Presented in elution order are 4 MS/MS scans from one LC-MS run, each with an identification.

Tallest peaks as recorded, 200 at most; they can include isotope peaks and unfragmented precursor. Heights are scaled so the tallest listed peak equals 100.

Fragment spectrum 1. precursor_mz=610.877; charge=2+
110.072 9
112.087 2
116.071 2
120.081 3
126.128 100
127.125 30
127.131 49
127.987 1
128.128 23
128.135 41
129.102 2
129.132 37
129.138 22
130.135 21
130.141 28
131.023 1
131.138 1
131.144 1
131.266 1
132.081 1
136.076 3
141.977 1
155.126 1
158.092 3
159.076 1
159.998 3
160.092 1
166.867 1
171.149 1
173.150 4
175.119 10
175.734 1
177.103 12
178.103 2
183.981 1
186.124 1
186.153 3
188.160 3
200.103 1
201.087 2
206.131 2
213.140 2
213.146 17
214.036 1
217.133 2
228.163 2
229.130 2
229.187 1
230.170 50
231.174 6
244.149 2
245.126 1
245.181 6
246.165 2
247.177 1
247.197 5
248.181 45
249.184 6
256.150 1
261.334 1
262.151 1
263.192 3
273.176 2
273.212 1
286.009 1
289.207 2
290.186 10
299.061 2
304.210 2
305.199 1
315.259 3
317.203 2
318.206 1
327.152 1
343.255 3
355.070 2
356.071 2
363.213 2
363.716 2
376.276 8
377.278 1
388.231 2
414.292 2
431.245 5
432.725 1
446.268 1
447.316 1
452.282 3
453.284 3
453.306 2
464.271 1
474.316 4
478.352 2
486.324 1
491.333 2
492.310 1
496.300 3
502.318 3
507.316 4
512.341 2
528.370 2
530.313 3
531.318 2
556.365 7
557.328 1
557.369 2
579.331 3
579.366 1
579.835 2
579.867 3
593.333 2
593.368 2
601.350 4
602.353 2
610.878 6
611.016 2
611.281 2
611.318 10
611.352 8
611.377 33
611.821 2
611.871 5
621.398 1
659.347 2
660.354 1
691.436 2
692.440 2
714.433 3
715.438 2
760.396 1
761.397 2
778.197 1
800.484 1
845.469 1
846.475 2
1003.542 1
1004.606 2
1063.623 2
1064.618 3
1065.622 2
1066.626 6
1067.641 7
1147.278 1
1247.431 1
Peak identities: 376.276 -> y1, 507.316 -> y2, 691.436 -> y4, 317.203 -> b1, 431.245 -> b2, 530.313 -> b3, 601.350 -> b4, 714.433 -> b5, 845.469 -> b6, 289.207 -> a1, 502.318 -> a3, 610.878 -> prec++, 230.170 -> intact tag, 126.128 -> reporter ion, 127.125 -> reporter ion, 127.131 -> reporter ion, 128.128 -> reporter ion, 128.135 -> reporter ion, 129.132 -> reporter ion, 129.138 -> reporter ion, 130.135 -> reporter ion, 130.141 -> reporter ion, 131.138 -> reporter ion, 131.144 -> reporter ion, 231.174 -> intact tag M+1, 377.278 -> y1 M+1, 602.353 -> b4 M+1, 715.438 -> b5 M+1
Match: [TMT6plex]-SNVALMK[TMT6plex] [good]

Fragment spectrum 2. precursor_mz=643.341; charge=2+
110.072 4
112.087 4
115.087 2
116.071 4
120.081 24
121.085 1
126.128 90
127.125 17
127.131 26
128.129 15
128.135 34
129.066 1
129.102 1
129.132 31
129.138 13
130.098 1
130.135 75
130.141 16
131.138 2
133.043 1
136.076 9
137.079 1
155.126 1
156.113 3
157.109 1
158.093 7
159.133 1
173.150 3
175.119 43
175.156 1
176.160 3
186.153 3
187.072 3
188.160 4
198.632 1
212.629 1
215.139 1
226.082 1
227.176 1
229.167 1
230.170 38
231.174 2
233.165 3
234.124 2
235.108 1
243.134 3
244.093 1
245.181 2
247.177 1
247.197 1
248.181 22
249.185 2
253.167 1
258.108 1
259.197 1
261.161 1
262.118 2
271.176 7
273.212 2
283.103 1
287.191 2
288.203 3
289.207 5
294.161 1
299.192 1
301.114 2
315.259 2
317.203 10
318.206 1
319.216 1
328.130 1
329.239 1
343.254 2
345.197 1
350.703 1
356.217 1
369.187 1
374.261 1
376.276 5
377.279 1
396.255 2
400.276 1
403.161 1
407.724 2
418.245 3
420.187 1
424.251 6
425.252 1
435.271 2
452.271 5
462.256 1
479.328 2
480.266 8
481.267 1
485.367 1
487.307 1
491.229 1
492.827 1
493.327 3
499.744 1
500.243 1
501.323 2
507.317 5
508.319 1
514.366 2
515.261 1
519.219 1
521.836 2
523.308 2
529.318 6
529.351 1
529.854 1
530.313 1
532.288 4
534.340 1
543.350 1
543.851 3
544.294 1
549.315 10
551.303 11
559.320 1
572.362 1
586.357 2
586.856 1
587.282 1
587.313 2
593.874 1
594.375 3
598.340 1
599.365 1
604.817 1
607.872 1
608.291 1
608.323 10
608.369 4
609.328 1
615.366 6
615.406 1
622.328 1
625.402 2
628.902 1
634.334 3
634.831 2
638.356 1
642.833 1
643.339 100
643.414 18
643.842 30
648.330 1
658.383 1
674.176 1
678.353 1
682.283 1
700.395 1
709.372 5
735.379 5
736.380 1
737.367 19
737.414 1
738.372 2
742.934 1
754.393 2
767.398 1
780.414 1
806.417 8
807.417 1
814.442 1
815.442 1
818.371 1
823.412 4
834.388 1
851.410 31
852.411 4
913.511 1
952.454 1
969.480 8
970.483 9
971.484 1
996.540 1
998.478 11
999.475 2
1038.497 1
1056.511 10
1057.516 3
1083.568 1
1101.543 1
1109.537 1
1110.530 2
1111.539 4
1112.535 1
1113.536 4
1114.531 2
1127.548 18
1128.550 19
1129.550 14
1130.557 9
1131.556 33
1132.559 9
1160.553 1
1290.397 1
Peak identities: 175.119 -> y1, 288.203 -> y2, 435.271 -> y3, 549.315 -> y4, 678.353 -> y5, 735.379 -> y6, 806.417 -> y7, 969.480 -> y8, 317.203 -> b1, 480.266 -> b2, 551.303 -> b3, 608.323 -> b4, 737.367 -> b5, 851.410 -> b6, 998.478 -> b7, 157.109 -> y1-H2O, 158.093 -> y1-NH3, 271.176 -> y2-NH3, 418.245 -> y3-NH3, 532.288 -> y4-NH3, 952.454 -> y8-NH3, 462.256 -> b2-H2O, 834.388 -> b6-NH3, 289.207 -> a1, 452.271 -> a2, 523.308 -> a3, 709.372 -> a5, 823.412 -> a6, 970.483 -> a7, 634.334 -> prec-H2O++, 643.339 -> prec++, 129.066 -> internal AG, 187.072 -> internal GE, 226.082 -> internal EN-H2O, 233.165 -> internal FL-CO, 234.124 -> internal NF-CO, 235.108 -> internal YA, 244.093 -> internal EN, 258.108 -> internal AGE, 261.161 -> internal FL, 262.118 -> internal NF, 283.103 -> internal GEN-H2O, 301.114 -> internal GEN, 112.087 -> R-NH3 immonium, 120.081 -> F immonium, 136.076 -> Y immonium, 230.170 -> intact tag, 126.128 -> reporter ion, 127.125 -> reporter ion, 127.131 -> reporter ion, 128.129 -> reporter ion, 128.135 -> reporter ion, 129.132 -> reporter ion, 129.138 -> reporter ion, 130.135 -> reporter ion, 130.141 -> reporter ion, 131.138 -> reporter ion, 121.085 -> F immonium M+1, 137.079 -> Y immonium M+1, 231.174 -> intact tag M+1, 318.206 -> b1 M+1, 481.267 -> b2 M+1, 609.328 -> b4 M+1, 634.831 -> prec-H2O++ M+1, 643.842 -> prec++ M+1, 736.380 -> y6 M+1, 738.372 -> b5 M+1, 807.417 -> y7 M+1, 852.411 -> b6 M+1, 971.484 -> a7 M+1, 999.475 -> b7 M+1
Match: [TMT6plex]-SYAGENFLR [firm]

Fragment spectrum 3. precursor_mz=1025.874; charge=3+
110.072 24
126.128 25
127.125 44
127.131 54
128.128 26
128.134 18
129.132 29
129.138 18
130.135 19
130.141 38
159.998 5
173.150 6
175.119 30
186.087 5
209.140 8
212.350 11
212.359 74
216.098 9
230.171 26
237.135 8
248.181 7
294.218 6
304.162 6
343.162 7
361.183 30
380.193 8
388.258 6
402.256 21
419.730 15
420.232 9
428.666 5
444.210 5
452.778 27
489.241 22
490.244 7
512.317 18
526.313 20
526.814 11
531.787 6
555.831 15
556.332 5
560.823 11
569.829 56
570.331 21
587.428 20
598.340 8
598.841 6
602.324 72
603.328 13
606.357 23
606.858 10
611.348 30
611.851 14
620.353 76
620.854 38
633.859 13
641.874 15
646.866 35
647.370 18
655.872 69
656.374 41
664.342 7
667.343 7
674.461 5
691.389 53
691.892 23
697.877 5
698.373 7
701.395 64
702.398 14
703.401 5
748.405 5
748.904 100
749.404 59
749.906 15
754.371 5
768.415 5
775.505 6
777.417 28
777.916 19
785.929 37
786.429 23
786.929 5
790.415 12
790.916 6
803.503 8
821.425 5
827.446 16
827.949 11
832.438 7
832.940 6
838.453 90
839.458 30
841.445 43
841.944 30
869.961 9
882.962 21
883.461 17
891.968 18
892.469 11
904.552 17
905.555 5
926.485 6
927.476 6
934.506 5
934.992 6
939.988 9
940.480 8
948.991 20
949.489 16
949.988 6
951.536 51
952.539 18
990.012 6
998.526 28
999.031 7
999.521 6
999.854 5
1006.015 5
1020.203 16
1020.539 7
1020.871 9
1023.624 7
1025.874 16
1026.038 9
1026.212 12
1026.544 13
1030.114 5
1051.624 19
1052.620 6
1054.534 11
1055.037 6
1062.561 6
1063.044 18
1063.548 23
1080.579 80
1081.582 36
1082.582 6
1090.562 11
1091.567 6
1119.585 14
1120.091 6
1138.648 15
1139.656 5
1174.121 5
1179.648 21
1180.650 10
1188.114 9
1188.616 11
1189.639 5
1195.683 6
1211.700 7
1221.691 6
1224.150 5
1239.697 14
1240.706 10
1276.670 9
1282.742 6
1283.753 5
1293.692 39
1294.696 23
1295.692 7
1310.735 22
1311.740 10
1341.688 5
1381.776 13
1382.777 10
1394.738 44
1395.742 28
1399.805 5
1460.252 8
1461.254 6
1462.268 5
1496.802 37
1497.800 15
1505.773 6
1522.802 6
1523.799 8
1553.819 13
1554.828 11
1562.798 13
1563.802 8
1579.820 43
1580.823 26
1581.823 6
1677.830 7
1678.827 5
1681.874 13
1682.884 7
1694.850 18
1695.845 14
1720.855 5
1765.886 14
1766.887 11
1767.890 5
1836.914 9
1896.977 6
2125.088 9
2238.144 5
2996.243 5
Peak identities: 175.119 -> y1, 304.162 -> y2, 361.183 -> y3, 489.241 -> y4, 602.324 -> y5, 701.395 -> y6, 838.453 -> y7, 419.730 -> y7++, 951.536 -> y8, 1080.579 -> y9, 1179.648 -> y10, 1293.692 -> y11, 1394.738 -> y12, 697.877 -> y12++, 1522.802 -> y13, 1579.820 -> y14, 790.415 -> y14++, 1694.850 -> y15, 1765.886 -> y16, 1836.914 -> y17, 587.428 -> b1, 294.218 -> b1++, 674.461 -> b2, 803.503 -> b3, 402.256 -> b3++, 904.552 -> b4, 452.778 -> b4++, 1051.624 -> b5, 526.313 -> b5++, 1138.648 -> b6, 569.829 -> b6++, 1239.697 -> b7, 620.353 -> b7++, 1310.735 -> b8, 655.872 -> b8++, 1381.776 -> b9, 691.389 -> b9++, 1496.802 -> b10, 748.904 -> b10++, 1553.819 -> b11, 777.417 -> b11++, 1681.874 -> b12, 841.445 -> b12++, 891.968 -> b13++, 1896.977 -> b14, 948.991 -> b14++, 998.526 -> b15++, 2125.088 -> b16, 1063.044 -> b16++, 1119.585 -> b17++, 1188.114 -> b18++, 821.425 -> y7-NH3, 934.506 -> y8-NH3, 1062.561 -> y9-H2O, 531.787 -> y9-H2O++, 1276.670 -> y11-NH3, 1505.773 -> y13-NH3, 1562.798 -> y14-NH3, 1677.830 -> y15-NH3, 560.823 -> b6-H2O++, 1221.691 -> b7-H2O, 611.348 -> b7-H2O++, 646.866 -> b8-H2O++, 768.415 -> b11-H2O++, 832.438 -> b12-H2O++, 882.962 -> b13-H2O++, 939.988 -> b14-H2O++, 990.012 -> b15-NH3++, 1054.534 -> b16-NH3++, 775.505 -> a3, 1023.624 -> a5, 1211.700 -> a7, 1282.742 -> a8, 1020.203 -> prec-NH3+++, 1025.874 -> prec+++, 186.087 -> internal GQ, 209.140 -> internal HV-CO, 216.098 -> internal TN, 237.135 -> internal HV, 343.162 -> internal NVE, 380.193 -> internal EIH, 444.210 -> internal TNVE, 110.072 -> H immonium, 230.171 -> intact tag, 126.128 -> reporter ion, 127.125 -> reporter ion, 127.131 -> reporter ion, 128.128 -> reporter ion, 128.134 -> reporter ion, 129.132 -> reporter ion, 129.138 -> reporter ion, 130.135 -> reporter ion, 130.141 -> reporter ion, 420.232 -> y7++ M+1, 490.244 -> y4 M+1, 526.814 -> b5++ M+1, 570.331 -> b6++ M+1, 603.328 -> y5 M+1, 611.851 -> b7-H2O++ M+1, 620.854 -> b7++ M+1, 647.370 -> b8-H2O++ M+1, 656.374 -> b8++ M+1, 691.892 -> b9++ M+1, 698.373 -> y12++ M+1, 702.398 -> y6 M+1, 703.401 -> y6 M+2, 749.404 -> b10++ M+1, 749.906 -> b10++ M+2, 777.916 -> b11++ M+1, 790.916 -> y14++ M+1, 832.940 -> b12-H2O++ M+1, 839.458 -> y7 M+1, 841.944 -> b12++ M+1, 883.461 -> b13-H2O++ M+1, 892.469 -> b13++ M+1, 905.555 -> b4 M+1, 949.489 -> b14++ M+1, 949.988 -> b14++ M+2, 952.539 -> y8 M+1, 999.031 -> b15++ M+1, 1020.539 -> prec-NH3+++ M+1, 1020.871 -> prec-NH3+++ M+2, 1026.212 -> prec+++ M+1, 1026.544 -> prec+++ M+2, 1052.620 -> b5 M+1, 1055.037 -> b16-NH3++ M+1, 1063.548 -> b16++ M+1, 1081.582 -> y9 M+1, 1082.582 -> y9 M+2, 1120.091 -> b17++ M+1, 1139.656 -> b6 M+1, 1180.650 -> y10 M+1, 1188.616 -> b18++ M+1, 1240.706 -> b7 M+1, 1283.753 -> a8 M+1, 1294.696 -> y11 M+1, 1295.692 -> y11 M+2, 1311.740 -> b8 M+1, 1382.777 -> b9 M+1, 1395.742 -> y12 M+1, 1497.800 -> b10 M+1, 1523.799 -> y13 M+1, 1554.828 -> b11 M+1, 1563.802 -> y14-NH3 M+1, 1580.823 -> y14 M+1, 1581.823 -> y14 M+2, 1678.827 -> y15-NH3 M+1, 1682.884 -> b12 M+1, 1695.845 -> y15 M+1, 1766.887 -> y16 M+1, 1767.890 -> y16 M+2
Match: [TMT6plex]-K[TMT6plex]SETFSTAADGQTNVEIHVLQGER [firm]

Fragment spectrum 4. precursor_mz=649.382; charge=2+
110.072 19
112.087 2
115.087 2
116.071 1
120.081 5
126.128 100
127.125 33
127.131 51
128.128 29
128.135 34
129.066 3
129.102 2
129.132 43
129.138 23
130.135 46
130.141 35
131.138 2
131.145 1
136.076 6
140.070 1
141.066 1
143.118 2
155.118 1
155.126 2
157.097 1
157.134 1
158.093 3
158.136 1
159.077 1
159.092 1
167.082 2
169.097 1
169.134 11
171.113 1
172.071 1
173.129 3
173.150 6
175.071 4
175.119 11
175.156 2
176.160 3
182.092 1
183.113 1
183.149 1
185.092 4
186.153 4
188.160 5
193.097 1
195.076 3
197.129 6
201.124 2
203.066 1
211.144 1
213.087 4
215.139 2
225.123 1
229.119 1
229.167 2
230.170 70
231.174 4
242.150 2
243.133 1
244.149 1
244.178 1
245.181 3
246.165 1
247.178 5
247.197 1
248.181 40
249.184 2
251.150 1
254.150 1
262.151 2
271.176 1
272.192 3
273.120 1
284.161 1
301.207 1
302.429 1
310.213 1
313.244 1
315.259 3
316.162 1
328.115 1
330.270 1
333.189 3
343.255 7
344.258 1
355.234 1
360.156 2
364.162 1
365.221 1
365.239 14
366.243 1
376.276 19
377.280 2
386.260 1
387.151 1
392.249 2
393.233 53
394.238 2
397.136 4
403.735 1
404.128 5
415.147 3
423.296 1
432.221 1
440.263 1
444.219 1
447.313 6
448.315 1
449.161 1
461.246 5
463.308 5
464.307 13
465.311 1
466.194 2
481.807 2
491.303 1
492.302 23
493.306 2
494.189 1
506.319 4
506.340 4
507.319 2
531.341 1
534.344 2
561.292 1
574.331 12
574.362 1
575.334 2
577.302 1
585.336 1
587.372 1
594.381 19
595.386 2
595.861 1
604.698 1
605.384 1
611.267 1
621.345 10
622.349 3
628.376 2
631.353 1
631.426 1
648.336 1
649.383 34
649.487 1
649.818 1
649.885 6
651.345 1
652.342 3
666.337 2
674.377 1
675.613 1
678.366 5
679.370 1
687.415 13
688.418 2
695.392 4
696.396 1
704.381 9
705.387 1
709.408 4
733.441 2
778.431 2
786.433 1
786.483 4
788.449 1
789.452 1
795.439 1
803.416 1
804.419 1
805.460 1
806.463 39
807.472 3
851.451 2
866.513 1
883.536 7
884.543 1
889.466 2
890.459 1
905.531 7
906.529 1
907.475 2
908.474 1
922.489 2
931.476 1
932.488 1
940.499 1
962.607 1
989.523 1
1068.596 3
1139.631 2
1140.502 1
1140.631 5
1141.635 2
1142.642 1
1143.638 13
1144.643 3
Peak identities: 376.276 -> y1, 447.313 -> y2, 594.381 -> y3, 709.408 -> y4, 806.463 -> y5, 403.735 -> y5++, 905.531 -> y6, 393.233 -> b1, 492.302 -> b2, 704.381 -> b4, 851.451 -> b5, 922.489 -> b6, 788.449 -> y5-H2O, 365.239 -> a1, 464.307 -> a2, 649.383 -> prec++, 360.156 -> internal PDF, 120.081 -> F immonium, 136.076 -> Y immonium, 230.170 -> intact tag, 126.128 -> reporter ion, 127.125 -> reporter ion, 127.131 -> reporter ion, 128.128 -> reporter ion, 128.135 -> reporter ion, 129.132 -> reporter ion, 129.138 -> reporter ion, 130.135 -> reporter ion, 130.141 -> reporter ion, 131.138 -> reporter ion, 131.145 -> reporter ion, 231.174 -> intact tag M+1, 366.243 -> a1 M+1, 377.280 -> y1 M+1, 394.238 -> b1 M+1, 448.315 -> y2 M+1, 465.311 -> a2 M+1, 493.306 -> b2 M+1, 595.386 -> y3 M+1, 649.885 -> prec++ M+1, 705.387 -> b4 M+1, 789.452 -> y5-H2O M+1, 807.472 -> y5 M+1, 906.529 -> y6 M+1
Match: [TMT6plex]-YVPDFAK[TMT6plex] [firm]

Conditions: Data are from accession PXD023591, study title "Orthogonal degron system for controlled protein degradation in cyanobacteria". Sample: Synechococcus elongatus PCC 7942 = FACHB-805. The study installs and optimizes an orthogonal degron system for inducible, controlled protein degradation in the cyanobacterium Synechococcus elongatus PCC 7942. Proteome-wide effects were assessed by TMT-labelled quantitative proteomics comparing uninduced cultures with cultures induced for 2 h and 4 h, three replicates each, all multiplexed in one run. enzyme=trypsin.